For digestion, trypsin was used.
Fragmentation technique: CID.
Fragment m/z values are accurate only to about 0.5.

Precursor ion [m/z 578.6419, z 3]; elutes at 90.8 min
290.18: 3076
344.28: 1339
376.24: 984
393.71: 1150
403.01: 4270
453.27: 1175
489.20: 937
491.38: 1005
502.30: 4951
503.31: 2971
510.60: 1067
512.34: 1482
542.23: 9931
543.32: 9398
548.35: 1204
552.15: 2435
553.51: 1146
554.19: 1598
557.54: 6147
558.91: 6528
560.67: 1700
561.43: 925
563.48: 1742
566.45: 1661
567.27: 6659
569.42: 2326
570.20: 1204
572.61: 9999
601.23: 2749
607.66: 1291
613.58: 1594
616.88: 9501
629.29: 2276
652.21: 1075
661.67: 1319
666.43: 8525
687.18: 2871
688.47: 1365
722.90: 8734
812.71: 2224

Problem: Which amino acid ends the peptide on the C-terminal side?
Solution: That is arginine (R).

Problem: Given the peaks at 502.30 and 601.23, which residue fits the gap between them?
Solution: The spacing comes out at 98.93. That corresponds to valine (V), residue mass 99.07.

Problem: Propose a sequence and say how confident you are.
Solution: (+229.16)-SDAETATDLVVLDR
Certainty: almost certain, 99%
Next best: -

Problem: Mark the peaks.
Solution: 572.61 (precursor-18^3+); 722.90 (b12^2+); 666.43 (b11^2+); 567.27 (b9^2+); 502.30 (y4); 290.18 (y2); 601.23 (y5); 552.15 (y10^2+); 453.27 (b7^2+)

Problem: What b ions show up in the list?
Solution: b7, b9, b11 and b12.

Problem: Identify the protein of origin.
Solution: Endoribonuclease Dicer (Dicer1, Q8R418), residues 232 to 245.